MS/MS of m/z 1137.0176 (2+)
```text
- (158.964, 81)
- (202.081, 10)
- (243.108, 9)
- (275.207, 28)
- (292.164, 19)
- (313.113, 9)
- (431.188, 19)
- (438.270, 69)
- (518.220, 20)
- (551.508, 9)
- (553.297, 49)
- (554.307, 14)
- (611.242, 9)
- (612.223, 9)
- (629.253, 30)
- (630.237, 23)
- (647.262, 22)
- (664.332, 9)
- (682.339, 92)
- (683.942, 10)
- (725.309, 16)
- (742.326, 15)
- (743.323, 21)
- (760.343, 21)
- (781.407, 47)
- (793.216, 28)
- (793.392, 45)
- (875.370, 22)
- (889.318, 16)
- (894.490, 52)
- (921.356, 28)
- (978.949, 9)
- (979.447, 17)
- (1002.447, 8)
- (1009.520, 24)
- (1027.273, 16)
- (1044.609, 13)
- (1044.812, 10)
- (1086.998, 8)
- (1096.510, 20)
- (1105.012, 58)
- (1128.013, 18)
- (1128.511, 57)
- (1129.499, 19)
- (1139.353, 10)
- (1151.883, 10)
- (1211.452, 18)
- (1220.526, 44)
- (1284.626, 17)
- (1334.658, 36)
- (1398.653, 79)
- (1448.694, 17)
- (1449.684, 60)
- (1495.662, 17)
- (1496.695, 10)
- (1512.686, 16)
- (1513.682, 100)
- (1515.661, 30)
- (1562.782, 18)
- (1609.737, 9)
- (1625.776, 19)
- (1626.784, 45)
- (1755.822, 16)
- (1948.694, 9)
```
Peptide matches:
  TSQNSELN[+0.9840]NM[+15.9949]QDLVEDYKK (secure, 98%)
Mods: deamidation on N8 and oxidation on M10
Explained intensity: 62%
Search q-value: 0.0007
Protein match: Keratin, type II cytoskeletal 2 epidermal (KRT2, P35908)
Residues: 248-266
Species: Homo sapiens
Order not shown by the fragments: T1-Q3, N9-Q11
Assignments:
- 202.081: int. NS
- 243.108: int. QN
- 275.207: y2
- 292.164: int. YK
- 431.188: b4
- 438.270: y3
- 518.220: b5
- 553.297: y4
- 629.253: b6-H2O
- 630.237: b6-NH3
- 647.262: b6
- 664.332: y5-H2O
- 682.339: y5
- 743.323: b7-NH3
- 760.343: b7
- 781.407: y6
- 875.370: b8
- 894.490: y7
- 978.949: y16 2+
- 979.447: y16 2+ iso1
- 1009.520: y8
- 1105.012: parent-CH4SO 2+
- 1128.013: parent-H2O 2+
- 1128.511: parent-NH3 2+
- 1334.658: y11-CH4SO
- 1398.653: y11
- 1449.684: y12-CH4SO
- 1495.662: y12-H2O
- 1513.682: y12
- 1609.737: y13-NH3
- 1755.822: y14

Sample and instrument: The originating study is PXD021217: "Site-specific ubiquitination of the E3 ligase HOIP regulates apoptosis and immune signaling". Material from Homo sapiens was analysed. The sample: strain: HEK293T; material: cells; extract: GST-linear TUBE pulldown, in-gel tryptic digest. Proteins were proteolysed with trypsin. The fragmentation method was HCD, and the measurements were made on Q Exactive.